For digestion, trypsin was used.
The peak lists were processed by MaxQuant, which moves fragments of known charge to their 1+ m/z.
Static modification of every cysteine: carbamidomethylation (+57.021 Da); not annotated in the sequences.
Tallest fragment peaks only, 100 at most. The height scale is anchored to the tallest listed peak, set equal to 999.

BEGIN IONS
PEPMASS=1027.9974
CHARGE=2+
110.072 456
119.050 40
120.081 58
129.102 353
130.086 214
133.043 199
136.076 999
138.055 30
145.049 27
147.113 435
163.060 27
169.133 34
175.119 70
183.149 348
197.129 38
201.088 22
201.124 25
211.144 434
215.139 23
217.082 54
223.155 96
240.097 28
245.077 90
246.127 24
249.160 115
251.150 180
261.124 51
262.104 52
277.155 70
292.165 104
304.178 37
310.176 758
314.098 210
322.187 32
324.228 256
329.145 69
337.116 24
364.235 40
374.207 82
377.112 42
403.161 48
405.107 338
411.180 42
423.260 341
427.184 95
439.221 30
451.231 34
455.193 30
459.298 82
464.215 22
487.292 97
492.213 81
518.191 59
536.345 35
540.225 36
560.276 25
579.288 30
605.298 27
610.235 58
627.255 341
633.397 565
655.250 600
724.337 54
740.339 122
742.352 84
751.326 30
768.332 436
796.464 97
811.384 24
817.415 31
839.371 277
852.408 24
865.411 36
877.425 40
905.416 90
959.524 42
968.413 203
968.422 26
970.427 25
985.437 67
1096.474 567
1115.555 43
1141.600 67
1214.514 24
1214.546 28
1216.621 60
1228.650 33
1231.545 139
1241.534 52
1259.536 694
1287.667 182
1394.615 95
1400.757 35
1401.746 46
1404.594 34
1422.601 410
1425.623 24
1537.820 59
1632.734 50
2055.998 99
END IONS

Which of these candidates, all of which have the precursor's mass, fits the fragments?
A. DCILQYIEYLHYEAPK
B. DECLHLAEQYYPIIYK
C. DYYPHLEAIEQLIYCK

Answer: B

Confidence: 99%
Fragment ions: 147.113 y1 | 310.176 y2 | 423.260 y3 | 536.345 y4 | 633.397 y5 | 796.464 y6 | 959.524 y7 | 1216.621 y9 | 1287.667 y10 | 1400.757 y11 | 245.077 b2 | 405.107 b3 | 518.191 b4 | 655.250 b5 | 768.332 b6 | 839.371 b7 | 968.413 b8 | 1096.474 b9 | 1259.536 b10 | 1422.601 b11 | 1632.734 b13 | 129.102 y1-H2O | 130.086 y1-NH3 | 292.165 y2-H2O | 540.225 b9-NH3++ | 1241.534 b10-H2O | 1404.594 b11-H2O | 751.326 b12-H2O++ | 217.082 a2 | 377.112 a3 | 627.255 a5 | 740.339 a6 | 1231.545 a10 | 183.149 int PI-CO | 201.088 int AE | 211.144 int PI | 223.155 int LH-CO | 249.160 int IY-CO | 251.150 int LH | 261.124 int YP | 277.155 int IY | 322.187 int HLA | 324.228 int PII | 329.145 int AEQ | 364.235 int LHL | 374.207 int YPI | 411.180 int CLH | 451.231 int HLAE | 455.193 int QYY | 487.292 int YPII | 110.072 Imm-H | 133.043 Imm-C(cam) | 136.076 Imm-Y